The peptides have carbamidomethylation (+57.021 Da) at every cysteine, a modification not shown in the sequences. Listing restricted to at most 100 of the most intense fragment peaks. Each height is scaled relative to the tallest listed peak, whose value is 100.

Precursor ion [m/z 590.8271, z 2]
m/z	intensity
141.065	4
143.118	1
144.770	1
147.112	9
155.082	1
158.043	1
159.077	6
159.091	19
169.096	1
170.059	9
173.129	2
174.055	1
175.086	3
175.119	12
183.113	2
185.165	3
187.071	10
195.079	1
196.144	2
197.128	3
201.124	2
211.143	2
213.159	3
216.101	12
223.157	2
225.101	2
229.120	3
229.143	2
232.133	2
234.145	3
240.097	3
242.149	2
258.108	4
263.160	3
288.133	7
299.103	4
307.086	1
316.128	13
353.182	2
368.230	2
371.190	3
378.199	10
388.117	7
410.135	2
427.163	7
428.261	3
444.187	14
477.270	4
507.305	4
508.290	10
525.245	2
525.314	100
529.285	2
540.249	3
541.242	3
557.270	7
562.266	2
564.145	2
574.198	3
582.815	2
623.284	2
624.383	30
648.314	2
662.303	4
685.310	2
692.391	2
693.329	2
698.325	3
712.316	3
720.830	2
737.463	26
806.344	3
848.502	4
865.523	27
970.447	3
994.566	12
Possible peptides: {"WEQLVPPGVR": "almost certain, 99%"}
PTMs: none
Molecular formula: C55H85N15O14
Calculated mass: 1179.6400 Da
Precursor error: -0.3 ppm
From protein: Nicotinate-nucleotide adenylyltransferase (Bd2547, Q6MK64)
Protein's organism: Bdellovibrio bacteriovorus
Residues whose order the peaks leave open: P7-V9
Assignments:
| m/z | ion |
|---|---|
| 155.082 | internal PG |
| 159.091 | imm. W |
| 175.119 | y1 |
| 185.165 | internal LV-CO |
| 197.128 | internal VP |
| 213.159 | internal LV |
| 240.097 | internal EQ-H2O |
| 242.149 | internal QL |
| 258.108 | internal EQ |
| 263.160 | y5++ |
| 288.133 | a2 |
| 316.128 | b2 |
| 353.182 | internal EQL-H2O |
| 371.190 | internal EQL |
| 427.163 | b3-NH3 |
| 428.261 | y4 |
| 444.187 | b3 |
| 508.290 | y5-NH3 |
| 525.314 | y5 |
| 540.249 | b4-NH3 |
| 557.270 | b4 |
| 624.383 | y6 |
| 737.463 | y7 |
| 848.502 | y8-NH3 |
| 865.523 | y8 |
| 994.566 | y9 |

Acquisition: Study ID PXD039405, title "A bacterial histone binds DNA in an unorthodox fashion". Conditions of this sample: organism: Bdellovibrio bacteriovorus; material: cells; extract: whole cell extract; method: Q Exactive, HCD, 120 min gradient. Proteolysis was carried out with trypsin. The method of fragmentation was HCD.